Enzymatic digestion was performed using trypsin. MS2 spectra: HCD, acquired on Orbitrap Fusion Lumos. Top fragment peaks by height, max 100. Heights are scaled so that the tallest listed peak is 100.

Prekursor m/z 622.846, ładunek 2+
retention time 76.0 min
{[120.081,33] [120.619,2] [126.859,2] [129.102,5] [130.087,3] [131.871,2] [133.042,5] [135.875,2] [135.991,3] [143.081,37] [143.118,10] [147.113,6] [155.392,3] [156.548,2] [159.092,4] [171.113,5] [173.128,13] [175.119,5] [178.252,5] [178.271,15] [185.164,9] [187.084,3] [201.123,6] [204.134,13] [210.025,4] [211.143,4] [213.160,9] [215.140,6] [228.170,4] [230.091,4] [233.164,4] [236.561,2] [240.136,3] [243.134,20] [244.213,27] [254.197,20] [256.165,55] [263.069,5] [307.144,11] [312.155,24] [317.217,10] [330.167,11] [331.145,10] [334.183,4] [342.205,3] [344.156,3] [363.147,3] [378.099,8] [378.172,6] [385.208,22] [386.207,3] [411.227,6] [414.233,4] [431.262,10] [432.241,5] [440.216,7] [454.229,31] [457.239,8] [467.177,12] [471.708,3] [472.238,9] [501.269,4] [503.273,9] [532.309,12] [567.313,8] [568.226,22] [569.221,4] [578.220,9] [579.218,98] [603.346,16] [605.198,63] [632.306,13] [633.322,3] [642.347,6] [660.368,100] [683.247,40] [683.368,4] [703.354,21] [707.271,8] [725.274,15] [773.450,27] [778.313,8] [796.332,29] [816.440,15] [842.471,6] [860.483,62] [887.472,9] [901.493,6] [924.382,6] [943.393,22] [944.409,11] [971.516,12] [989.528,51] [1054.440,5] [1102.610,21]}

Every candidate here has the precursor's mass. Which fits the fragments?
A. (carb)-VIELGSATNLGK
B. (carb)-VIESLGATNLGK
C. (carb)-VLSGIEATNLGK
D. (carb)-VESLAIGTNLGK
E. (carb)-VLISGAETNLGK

Option B. Series b and y, matched ions: 13 for A, 16 for B, 11 for C, 9 for D and 9 for E.

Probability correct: 90%
Annotated peaks: y1-H2O at 129.10 | y1-NH3 at 130.09 | b1 at 143.08 | y1 at 147.11 | y2 at 204.13 | a2 at 228.17 | b2 at 256.17 | int IES-H2O at 312.16 | y3 at 317.22 | int IES at 330.17 | int GATN at 344.16 | b3 at 385.21 | y4-NH3 at 414.23 | y4 at 431.26 | b4-H2O at 454.23 | b4 at 472.24 | y5 at 532.31 | b5-H2O at 567.31 | y6 at 603.35 | b6 at 642.35 | y7 at 660.37 | y8 at 773.45 | y9-H2O at 842.47 | y9 at 860.48 | y10-H2O at 971.52 | y10 at 989.53 | y11 at 1102.61